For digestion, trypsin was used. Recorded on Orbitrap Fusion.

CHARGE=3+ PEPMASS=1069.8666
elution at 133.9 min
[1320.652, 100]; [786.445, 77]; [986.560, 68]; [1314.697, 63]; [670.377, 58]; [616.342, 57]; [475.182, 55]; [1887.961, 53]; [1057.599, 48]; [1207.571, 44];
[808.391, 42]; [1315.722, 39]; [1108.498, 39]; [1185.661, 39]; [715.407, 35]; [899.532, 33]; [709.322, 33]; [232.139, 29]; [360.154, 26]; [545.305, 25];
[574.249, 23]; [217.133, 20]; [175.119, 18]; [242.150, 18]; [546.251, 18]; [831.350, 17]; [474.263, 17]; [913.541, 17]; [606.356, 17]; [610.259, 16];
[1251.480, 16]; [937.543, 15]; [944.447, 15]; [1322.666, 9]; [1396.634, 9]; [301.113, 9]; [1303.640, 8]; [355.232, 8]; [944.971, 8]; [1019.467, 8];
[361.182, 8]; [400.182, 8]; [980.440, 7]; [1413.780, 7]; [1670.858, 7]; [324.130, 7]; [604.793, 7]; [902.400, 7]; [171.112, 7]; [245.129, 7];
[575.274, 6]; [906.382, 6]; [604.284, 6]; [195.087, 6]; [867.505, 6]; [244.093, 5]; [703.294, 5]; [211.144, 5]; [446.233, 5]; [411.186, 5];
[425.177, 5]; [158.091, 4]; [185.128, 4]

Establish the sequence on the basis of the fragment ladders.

The precursor, m/z 1069.8666 with charge state 3+, has neutral mass 3206.578 Da.

y ladder, read from the C-terminal end, beginning with water plus a proton (19.018):
y1 175.119: +156.101 = R
y2 232.139: +57.020 = G
y3 361.182: +129.043 = E
y4 474.263: +113.081 = L/I
y5 545.305: +71.042 = A
y6 616.342: +71.037 = A
y7 715.407: +99.065 = V
y8 786.445: +71.038 = A
y9 899.532: +113.087 = L/I
y10 986.560: +87.028 = S
y11 1057.599: +71.039 = A
y12 1185.661: +128.062 = Q
y13 1314.697: +129.036 = E
y14 1413.780: +99.083 = V
y(n) 1887.961: +474.181 = an unresolved gap
What is left from the last y ion to MH+: 1319.62 = an unresolved gap

The b ions, taken from the N-terminus, build up from a proton (1.007):
b2 195.087: +194.080 = a gap that may be G + H (this step gives no order)
b3 324.130: +129.043 = E
b4 425.177: +101.047 = T
b6 610.259: +185.082 = a gap that may be A + N, or G + Q (this step gives no order)
b7 709.322: +99.063 = V
b8 808.391: +99.069 = V
b10 980.440: +172.049 = a gap that may be D + G (this step gives no order)
b11 1108.498: +128.058 = Q
b12 1207.571: +99.073 = V
b13 1320.652: +113.081 = L/I

Sequence with mass gaps: {194.080}ET{185.082}VV{172.049}QVL{474.181}VEQASLAVAALEGR. Leu and Ile weigh the same, so both are written L.

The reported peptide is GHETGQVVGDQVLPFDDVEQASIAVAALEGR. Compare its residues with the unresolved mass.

194.080 = GH (calculated 194.080)
185.082 = GQ (calculated 185.080)
172.049 = GD (calculated 172.048)
474.181 = PFDD (calculated 474.175)
Whole peptide: calculated 3206.584 Da, measured 3206.578.

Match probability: 99%
Explained peaks: {"158.091": "y1-NH3", "171.112": "int AV", "175.119": "y1", "185.128": "int IA", "195.087": "b2", "211.144": "int LP", "217.133": "int PF-CO", "232.139": "y2", "242.150": "int AVA", "244.093": "int DQ", "245.129": "int PF", "301.113": "int GDQ", "324.130": "b3", "355.232": "int IAVA", "360.154": "int PFD", "361.182": "y3", "400.182": "int VGDQ", "425.177": "b4", "474.263": "y4", "475.182": "int PFDD", "545.305": "y5", "574.249": "int PFDDV", "604.284": "b12++", "610.259": "b6", "616.342": "y6", "703.294": "int PFDDVE", "709.322": "b7", "715.407": "y7", "786.445": "y8", "808.391": "b8", "899.532": "y9", "980.440": "b10", "986.560": "y10", "1057.599": "y11", "1108.498": "b11", "1185.661": "y12", "1207.571": "b12", "1303.640": "b13-NH3", "1314.697": "y13", "1320.652": "b13", "1413.780": "y14", "1887.961": "y18"}